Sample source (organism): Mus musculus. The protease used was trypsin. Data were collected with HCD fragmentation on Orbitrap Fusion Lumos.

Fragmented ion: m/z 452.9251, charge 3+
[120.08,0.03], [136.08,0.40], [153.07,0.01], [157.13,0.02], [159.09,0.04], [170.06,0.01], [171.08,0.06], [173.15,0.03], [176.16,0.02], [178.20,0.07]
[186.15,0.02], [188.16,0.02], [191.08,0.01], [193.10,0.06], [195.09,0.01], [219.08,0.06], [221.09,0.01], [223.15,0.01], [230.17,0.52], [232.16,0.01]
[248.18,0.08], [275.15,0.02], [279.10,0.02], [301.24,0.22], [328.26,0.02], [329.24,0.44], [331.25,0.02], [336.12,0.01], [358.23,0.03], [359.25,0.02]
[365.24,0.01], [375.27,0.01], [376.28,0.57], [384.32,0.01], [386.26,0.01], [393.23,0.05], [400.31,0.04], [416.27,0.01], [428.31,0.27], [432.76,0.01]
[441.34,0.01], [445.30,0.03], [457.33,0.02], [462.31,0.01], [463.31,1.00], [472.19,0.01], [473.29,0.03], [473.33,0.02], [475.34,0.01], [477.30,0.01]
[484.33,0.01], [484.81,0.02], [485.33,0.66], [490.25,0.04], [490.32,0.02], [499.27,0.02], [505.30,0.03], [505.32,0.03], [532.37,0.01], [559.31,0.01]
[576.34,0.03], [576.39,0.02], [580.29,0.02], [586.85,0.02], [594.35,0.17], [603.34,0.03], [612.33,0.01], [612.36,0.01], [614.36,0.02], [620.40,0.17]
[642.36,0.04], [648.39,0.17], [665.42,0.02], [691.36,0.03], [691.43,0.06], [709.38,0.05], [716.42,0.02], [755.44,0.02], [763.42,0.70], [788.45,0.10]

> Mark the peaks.
mz,ion
376.28,y1 +K(+229.16)
463.31,y2 +S
232.16,y2++
594.35,y3 +M
709.38,y4 +D
329.24,b1 +(+229.16)-V
428.31,b2 +V
485.33,b3 +G
648.39,b4 +Y
763.42,b5 +D
359.25,y1-NH3
445.30,y2-H2O
223.15,y2-H2O++
576.34,y3-H2O
691.36,y4-H2O
301.24,a1
400.31,a2
457.33,a3
620.40,a4
191.08,int(MS-CO)
193.10,int(GY-CO)
219.08,int(MS)
221.09,int(GY)
279.10,int(YD)
336.12,int(GYD)
136.08,imm(Y)
230.17,tag ion

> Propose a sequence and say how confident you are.
1. (+229.16)-VVGYDMSK(+229.16) (prob. 99%)